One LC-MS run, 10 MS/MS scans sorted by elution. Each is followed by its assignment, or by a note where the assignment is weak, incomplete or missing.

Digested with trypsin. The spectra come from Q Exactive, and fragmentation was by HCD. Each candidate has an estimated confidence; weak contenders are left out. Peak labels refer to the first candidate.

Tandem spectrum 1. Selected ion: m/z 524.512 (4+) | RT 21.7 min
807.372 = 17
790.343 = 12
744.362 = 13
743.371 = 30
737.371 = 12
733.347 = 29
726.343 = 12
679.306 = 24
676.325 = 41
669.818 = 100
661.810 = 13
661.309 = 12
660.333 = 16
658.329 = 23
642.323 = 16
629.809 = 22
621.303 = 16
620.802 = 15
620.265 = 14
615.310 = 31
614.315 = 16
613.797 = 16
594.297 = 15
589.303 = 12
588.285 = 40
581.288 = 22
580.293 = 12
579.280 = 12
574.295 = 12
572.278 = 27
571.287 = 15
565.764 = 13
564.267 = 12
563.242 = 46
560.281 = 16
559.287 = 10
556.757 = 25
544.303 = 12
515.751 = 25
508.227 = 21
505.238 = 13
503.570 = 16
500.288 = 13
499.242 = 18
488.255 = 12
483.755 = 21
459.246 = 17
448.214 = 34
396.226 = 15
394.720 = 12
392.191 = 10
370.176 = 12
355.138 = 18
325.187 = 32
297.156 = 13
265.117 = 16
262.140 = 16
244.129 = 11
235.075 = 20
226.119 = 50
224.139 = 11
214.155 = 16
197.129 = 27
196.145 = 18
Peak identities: 262.140 (y2+), 661.810 (y11++), 297.156 (b3+), 396.226 (b4+), 559.287 (b5+), 660.333 (b6+), 744.362 (b13++), 244.129 (y2-H2O+), 629.809 (y11-CH4SO++), 642.323 (b6-H2O+)
Best candidate: APQVYTIPPPKEQM(ox)AKDK, carrying a calcium ion in place of two protons (+37.947 Da) at an undetermined site
Probability correct: 30%

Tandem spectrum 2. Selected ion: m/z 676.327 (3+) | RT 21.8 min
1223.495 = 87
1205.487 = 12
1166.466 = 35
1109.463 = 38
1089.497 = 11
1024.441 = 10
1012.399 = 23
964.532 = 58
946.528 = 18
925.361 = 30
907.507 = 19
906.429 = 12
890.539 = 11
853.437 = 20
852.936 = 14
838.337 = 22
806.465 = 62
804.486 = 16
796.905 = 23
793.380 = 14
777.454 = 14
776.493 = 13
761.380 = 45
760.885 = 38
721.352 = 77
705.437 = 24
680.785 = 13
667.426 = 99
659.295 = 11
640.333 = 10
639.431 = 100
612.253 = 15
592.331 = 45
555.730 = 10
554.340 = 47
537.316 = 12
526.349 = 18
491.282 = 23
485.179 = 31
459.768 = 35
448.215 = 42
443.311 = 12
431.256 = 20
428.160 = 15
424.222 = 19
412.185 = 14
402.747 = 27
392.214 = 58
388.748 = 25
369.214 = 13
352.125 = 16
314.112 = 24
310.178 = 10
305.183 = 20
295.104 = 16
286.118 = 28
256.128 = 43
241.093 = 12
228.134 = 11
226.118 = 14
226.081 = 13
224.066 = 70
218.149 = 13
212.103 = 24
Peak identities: none
Best candidate: no reliable match

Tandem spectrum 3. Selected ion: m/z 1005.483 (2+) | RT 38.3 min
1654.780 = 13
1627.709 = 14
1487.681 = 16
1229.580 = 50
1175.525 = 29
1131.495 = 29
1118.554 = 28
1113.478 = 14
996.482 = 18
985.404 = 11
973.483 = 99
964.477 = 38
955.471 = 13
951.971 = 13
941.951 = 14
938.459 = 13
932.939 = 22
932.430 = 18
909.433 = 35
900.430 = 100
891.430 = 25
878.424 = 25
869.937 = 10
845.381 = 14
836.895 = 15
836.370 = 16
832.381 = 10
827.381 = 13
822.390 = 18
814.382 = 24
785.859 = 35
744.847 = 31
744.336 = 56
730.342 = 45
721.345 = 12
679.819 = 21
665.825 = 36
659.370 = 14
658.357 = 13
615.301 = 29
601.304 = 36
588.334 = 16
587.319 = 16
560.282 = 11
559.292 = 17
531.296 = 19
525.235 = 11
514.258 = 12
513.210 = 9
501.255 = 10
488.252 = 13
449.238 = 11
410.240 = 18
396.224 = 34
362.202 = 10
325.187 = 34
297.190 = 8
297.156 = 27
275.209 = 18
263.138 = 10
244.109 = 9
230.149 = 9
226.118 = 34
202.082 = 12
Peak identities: 275.209 (y2+), 297.156 (b3+), 396.224 (b4+), 559.292 (b5+), 658.357 (b6+), 1229.580 (b11+), 1487.681 (b13+), 932.430 (b16++), 588.334 (y5-CH4SO+), 1175.525 (y10-CH4SO+), 531.296 (a5+), 973.483 (precursor-CH4SO++), 996.482 (precursor-H2O++), 932.939 (b16++ iso1)
Best candidate: APQVYVLPPPEEEM(ox)TKK plus a calcium ion in place of two protons (+37.947 Da), site not determined
Probability correct: 25%

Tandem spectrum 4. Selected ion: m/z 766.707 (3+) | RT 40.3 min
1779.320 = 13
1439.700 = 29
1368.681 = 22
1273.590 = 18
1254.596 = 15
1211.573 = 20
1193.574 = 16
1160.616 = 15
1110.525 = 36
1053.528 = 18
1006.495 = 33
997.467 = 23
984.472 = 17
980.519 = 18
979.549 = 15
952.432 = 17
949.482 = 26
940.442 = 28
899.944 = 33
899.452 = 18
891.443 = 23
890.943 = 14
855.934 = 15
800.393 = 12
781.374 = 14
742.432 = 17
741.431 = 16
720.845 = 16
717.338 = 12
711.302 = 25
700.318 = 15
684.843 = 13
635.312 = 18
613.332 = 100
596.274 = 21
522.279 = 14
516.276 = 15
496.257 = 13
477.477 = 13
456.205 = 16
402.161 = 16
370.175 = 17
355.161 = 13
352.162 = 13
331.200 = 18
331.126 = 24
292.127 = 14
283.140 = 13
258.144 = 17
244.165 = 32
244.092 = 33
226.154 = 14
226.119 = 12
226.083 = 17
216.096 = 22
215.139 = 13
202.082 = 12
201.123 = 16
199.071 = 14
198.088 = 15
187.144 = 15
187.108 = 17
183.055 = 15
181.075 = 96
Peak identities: none
Best candidate: unassigned

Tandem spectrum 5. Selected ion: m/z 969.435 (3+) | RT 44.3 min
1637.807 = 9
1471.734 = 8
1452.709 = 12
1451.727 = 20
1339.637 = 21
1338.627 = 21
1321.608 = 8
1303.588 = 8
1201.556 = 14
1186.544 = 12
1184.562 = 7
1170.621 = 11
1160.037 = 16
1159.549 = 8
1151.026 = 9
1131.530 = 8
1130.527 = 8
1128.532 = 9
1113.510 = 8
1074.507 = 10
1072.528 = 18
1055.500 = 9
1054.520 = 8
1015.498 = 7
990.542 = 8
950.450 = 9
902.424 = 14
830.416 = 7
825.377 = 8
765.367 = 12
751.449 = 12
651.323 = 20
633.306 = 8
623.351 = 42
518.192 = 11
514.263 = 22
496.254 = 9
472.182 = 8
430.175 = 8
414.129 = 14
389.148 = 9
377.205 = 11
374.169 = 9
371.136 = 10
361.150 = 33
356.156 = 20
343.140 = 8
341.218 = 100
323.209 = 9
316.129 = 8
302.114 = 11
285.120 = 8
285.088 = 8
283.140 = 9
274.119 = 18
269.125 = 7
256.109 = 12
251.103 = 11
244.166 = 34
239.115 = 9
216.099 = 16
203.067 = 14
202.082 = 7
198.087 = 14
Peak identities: 377.205 (y3+), 514.263 (y4+), 651.323 (y5+), 765.367 (y6+), 902.424 (y7+), 1015.498 (y8+), 1072.528 (y9+), 1201.556 (y10+), 1338.627 (y11+), 1451.727 (y12+), 1637.807 (y14+), 1159.549 (y20++), 203.067 (b2+), 389.148 (b3+), 518.192 (b4+), 496.254 (y4-H2O+), 633.306 (y5-H2O+), 1054.520 (y9-H2O+), 1055.500 (y9-NH3+), 1184.562 (y10-NH3+), 1321.608 (y11-NH3+), 1151.026 (y20-NH3++), 1186.544 (y21-NH3++), 371.136 (b3-H2O+), 361.150 (a3+), 1339.637 (y11+ iso1)
Best candidate: SN(deam)WEAGNTFTC(cam)SVLHEGLHNHHTEK
Probability correct: 95%

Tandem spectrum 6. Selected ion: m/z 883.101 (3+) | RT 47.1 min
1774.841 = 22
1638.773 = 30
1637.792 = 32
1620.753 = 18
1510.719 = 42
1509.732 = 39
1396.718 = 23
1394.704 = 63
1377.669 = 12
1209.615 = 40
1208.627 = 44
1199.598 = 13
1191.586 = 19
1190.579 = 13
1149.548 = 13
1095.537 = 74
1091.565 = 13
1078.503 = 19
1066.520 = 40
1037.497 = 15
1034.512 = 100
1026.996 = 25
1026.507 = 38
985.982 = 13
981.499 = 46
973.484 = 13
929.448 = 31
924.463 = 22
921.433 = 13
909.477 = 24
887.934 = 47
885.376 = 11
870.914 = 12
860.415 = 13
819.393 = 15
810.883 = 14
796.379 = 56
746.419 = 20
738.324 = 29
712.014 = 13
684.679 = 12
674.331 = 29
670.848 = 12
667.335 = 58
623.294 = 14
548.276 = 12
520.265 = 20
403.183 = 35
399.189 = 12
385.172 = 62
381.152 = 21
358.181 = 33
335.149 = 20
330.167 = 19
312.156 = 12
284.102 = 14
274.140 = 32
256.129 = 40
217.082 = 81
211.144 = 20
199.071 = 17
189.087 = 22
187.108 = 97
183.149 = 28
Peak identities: 335.149 (y2+), 520.265 (y3+), 667.335 (y4+), 796.379 (y5+), 924.463 (y6+), 981.499 (y7+), 1095.537 (y8+), 548.276 (y8++), 1208.627 (y9+), 1394.704 (y10+), 1509.732 (y11+), 1637.792 (y12+), 819.393 (y12++), 1774.841 (y13+), 887.934 (y13++), 1066.520 (y16++), 187.108 (b2+), 274.140 (b3+), 403.183 (b4+), 1078.503 (y8-NH3+), 1191.586 (y9-NH3+), 1377.669 (y10-NH3+), 1620.753 (y12-NH3+), 810.883 (y12-NH3++), 1034.512 (y16-CH4SO++), 256.129 (b3-H2O+), 385.172 (b4-H2O+), 183.149 (LP-CO internal), 189.087 (SE-CO internal), 199.071 (SE-H2O internal), 211.144 (LP internal), 217.082 (SE internal), 312.156 (SEL-H2O internal), 330.167 (SEL internal), 358.181 (PIM(ox) internal), 381.152 (HQD internal), 623.294 (PIM(ox)HQ internal), 738.324 (PIM(ox)HQD internal)
Best candidate: SVSELPIM(ox)HQDWLNGKEFK(cam)C(cam)R
Probability correct: 85%

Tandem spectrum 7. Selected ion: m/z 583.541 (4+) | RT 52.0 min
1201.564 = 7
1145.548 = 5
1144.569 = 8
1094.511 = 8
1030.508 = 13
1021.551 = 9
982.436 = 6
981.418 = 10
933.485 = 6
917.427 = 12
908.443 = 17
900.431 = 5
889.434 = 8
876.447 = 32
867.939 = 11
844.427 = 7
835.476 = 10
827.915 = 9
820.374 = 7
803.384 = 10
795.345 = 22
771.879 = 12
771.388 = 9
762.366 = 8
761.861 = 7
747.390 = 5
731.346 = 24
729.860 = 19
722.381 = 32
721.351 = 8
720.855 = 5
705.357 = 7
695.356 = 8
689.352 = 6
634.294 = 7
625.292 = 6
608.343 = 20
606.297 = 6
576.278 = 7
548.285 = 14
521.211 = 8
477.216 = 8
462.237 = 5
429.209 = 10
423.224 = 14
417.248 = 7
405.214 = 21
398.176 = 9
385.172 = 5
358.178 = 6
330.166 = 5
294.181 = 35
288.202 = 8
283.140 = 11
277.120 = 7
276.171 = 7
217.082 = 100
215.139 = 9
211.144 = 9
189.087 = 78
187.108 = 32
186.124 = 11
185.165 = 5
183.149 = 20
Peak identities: 294.181 (y2+), 423.224 (y3+), 608.343 (y5+), 722.381 (y6+), 835.476 (y7+), 1021.551 (y8+), 729.860 (y11++), 803.384 (y12++), 908.443 (y14++), 187.108 (b2+), 276.171 (y2-H2O+), 405.214 (y3-H2O+), 705.357 (y6-NH3+), 720.855 (y11-H2O++), 721.351 (y11-NH3++), 876.447 (y14-CH4SO++), 385.172 (b4-H2O+), 330.166 (SEL internal), 358.178 (PIM(ox) internal), 429.209 (NGKE internal), 462.237 (GKEF internal), 795.345 (PIM(ox)H(cam)QD internal)
Best candidate: SVSELPIM(ox)H(cam)QDWLNGKEFK
Probability correct: 45%
Not ruled out: SVSELPIM(ox)HQD(cam)WLNGKEFK, 30%
Same sequence; the site is what is uncertain.

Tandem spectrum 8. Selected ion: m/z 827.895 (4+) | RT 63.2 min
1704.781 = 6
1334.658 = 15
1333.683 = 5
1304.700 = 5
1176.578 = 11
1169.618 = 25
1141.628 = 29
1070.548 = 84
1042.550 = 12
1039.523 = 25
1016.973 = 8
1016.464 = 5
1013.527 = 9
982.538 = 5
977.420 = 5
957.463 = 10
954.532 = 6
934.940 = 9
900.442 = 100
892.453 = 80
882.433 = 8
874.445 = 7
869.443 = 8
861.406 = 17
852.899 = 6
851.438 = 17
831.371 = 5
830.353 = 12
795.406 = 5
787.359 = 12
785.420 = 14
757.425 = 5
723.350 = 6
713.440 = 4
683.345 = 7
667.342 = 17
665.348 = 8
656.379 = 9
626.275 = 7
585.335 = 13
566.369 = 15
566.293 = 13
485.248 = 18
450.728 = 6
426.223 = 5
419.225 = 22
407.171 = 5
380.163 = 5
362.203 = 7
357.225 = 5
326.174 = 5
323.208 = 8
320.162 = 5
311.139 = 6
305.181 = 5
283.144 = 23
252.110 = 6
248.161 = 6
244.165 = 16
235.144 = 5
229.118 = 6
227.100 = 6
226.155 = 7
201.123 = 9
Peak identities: 248.161 (y2+), 305.181 (y3+), 362.203 (y4+), 419.225 (y5+), 566.293 (y6+), 667.342 (y7+), 201.123 (b2+), 357.225 (b3+)
Best candidate: ISRM(ox)EAEDLGIYFC(cam)SQTTHVPW(kyn)TFGGGTK
Probability correct: 30%

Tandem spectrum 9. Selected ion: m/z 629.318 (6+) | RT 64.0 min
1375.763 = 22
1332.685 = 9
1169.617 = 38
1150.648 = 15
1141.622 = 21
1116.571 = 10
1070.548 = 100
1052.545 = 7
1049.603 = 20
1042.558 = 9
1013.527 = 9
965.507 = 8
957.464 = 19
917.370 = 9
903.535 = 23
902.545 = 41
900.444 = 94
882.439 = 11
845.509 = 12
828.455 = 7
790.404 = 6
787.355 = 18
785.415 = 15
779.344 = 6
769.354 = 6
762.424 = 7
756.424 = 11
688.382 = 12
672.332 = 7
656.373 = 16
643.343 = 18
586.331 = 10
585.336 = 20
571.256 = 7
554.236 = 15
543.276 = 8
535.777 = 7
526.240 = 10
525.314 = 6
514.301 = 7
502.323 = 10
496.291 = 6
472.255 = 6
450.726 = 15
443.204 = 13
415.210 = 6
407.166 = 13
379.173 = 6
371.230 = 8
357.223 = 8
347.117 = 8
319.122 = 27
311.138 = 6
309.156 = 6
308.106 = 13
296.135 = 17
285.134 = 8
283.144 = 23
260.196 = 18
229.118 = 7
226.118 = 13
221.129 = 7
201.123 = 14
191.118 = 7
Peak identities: 260.196 (y2+), 502.323 (y4+), 845.509 (y8+), 1049.603 (y10+), 1150.648 (y11+), 201.123 (b2+), 357.223 (b3+), 585.336 (b5+), 656.373 (b6+), 785.415 (b7+), 900.444 (b8+), 450.726 (b8++), 1013.527 (b9+), 1070.548 (b10+), 535.777 (b10++), 1169.617 (b11+), 1332.685 (b12+), 371.230 (y3-H2O+), 882.439 (b8-H2O+), 1052.545 (b10-H2O+), 1042.558 (a10+), 1141.622 (a11+), 229.118 (VE internal), 285.134 (HF internal), 308.106 (C(cam)F internal), 472.255 (SRVE internal)
Best candidate: ISRVEAEDLGVYYC(cam)FQGSHFPYTFGGGTKLEIK isolated at M+2
Probability correct: 98%

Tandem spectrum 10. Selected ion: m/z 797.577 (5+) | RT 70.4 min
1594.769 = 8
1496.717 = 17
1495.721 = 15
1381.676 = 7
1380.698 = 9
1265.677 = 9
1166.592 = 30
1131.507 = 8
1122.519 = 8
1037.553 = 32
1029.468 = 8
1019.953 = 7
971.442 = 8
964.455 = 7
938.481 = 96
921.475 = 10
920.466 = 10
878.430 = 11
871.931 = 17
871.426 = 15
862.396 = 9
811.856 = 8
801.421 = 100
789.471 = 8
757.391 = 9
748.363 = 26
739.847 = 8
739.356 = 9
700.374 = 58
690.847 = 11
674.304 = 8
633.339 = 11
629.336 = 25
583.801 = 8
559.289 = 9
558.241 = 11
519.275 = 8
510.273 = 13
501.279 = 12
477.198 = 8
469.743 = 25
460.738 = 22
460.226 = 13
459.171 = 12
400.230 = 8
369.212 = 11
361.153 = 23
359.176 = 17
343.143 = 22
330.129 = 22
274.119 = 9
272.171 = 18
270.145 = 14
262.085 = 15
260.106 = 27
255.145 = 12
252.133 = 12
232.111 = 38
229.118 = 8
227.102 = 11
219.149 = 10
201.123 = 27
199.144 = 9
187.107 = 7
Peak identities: 272.171 (y2+), 400.230 (y3+), 501.279 (y4+), 629.336 (y5+), 700.374 (y6+), 801.421 (y7+), 938.481 (y8+), 469.743 (y8++), 1037.553 (y9+), 519.275 (y9++), 1166.592 (y10+), 583.801 (y10++), 1265.677 (y11+), 633.339 (y11++), 1380.698 (y12+), 690.847 (y12++), 1495.721 (y13+), 748.363 (y13++), 1594.769 (y14+), 871.426 (y15++), 964.455 (y16++), 201.123 (b2+), 361.153 (b3+), 460.226 (b4+), 559.289 (b5+), 255.145 (y2-NH3+), 920.466 (y8-H2O+), 460.738 (y8-H2O++), 510.273 (y9-H2O++), 739.356 (y13-H2O++), 739.847 (y13-NH3++), 343.143 (b3-H2O+), 1019.953 (b18-H2O++), 199.144 (VV internal), 229.118 (DI internal), 232.111 (C(cam)V-CO internal), 260.106 (C(cam)V internal), 262.085 (TC(cam) internal), 274.119 (SW internal), 330.129 (VDD internal), 359.176 (C(cam)VV internal), 459.171 (DDVE internal), 477.198 (FVDD internal), 871.931 (y15++ iso1), 921.475 (y8-H2O+ iso1), 1496.717 (y13+ iso1)
Best candidate: VTC(cam)VVVDISKDDPEVQFSWFVDDVEVHTAQTQPR plus a calcium ion in place of two protons (+37.947 Da), site not determined
Probability correct: 90%